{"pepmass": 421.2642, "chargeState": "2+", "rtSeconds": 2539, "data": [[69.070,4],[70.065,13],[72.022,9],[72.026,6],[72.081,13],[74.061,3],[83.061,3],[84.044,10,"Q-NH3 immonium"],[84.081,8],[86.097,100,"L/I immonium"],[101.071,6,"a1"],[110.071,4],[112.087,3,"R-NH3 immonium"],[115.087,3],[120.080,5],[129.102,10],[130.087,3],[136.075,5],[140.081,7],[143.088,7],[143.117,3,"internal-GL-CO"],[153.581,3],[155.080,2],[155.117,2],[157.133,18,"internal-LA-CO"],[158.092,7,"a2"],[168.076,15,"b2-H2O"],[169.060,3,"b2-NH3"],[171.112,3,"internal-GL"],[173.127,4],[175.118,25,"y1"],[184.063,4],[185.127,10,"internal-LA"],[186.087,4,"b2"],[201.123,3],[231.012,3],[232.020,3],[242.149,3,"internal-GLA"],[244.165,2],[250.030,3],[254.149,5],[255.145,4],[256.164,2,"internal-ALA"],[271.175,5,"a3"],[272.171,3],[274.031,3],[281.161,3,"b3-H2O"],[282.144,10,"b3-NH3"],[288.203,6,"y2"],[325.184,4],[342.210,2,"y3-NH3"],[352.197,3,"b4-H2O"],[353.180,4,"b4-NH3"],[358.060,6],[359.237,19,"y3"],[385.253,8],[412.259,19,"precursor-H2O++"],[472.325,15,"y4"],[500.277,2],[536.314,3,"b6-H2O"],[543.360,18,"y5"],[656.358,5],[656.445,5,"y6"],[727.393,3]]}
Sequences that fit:
* QGLALALR [almost certain, 99%]
Modifications: none; Chemical formula: C37H68N12O10; Matched intensity: 65%; Bond coverage: 6 of 7; Species: Nitrospira moscoviensis; Measured neutral mass: 840.514 Da; Order taken from the database: Q1-G2

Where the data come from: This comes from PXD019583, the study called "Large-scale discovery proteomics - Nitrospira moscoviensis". The material is from Nitrospira moscoviensis. The sample: run type: fraction series; strain: M-1; genome: NZ_CP011801.1; material: cells; medium: NOB mineral salts medium with nitrite; setting: membrane bioreactor, steady state; extract: soluble protein fraction, high pH reversed-phase fractionated; fraction: high pH fraction 4. Digestion: trypsin. Instrument used: Q Exactive.